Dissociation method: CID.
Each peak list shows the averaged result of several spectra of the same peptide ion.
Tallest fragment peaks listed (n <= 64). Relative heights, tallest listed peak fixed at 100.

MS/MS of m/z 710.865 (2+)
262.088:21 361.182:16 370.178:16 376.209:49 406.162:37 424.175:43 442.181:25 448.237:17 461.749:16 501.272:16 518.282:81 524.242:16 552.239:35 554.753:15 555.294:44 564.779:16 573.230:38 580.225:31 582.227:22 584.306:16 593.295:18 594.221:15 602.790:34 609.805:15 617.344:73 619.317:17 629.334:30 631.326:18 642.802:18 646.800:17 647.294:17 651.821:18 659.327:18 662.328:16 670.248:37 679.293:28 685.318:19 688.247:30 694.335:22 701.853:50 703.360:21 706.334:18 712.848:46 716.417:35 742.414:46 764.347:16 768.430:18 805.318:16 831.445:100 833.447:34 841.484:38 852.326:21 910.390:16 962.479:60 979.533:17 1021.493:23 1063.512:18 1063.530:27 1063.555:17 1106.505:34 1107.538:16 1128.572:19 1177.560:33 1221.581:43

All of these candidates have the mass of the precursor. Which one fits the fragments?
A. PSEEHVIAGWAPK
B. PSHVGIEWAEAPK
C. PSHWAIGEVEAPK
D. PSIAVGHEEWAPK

Answer: A
Number of matched b and y ions: 9 for A, 3 for B, 3 for C and 4 for D.

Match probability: 99%
Assigned peaks:
501.272: y4
629.334: y6
742.414: y7
841.484: y8
662.328: y12^2+
580.225: b5
679.293: b6
1106.505: b10
1177.560: b11
609.805: y11-H2O^2+
552.239: a5
701.853: p-H2O^2+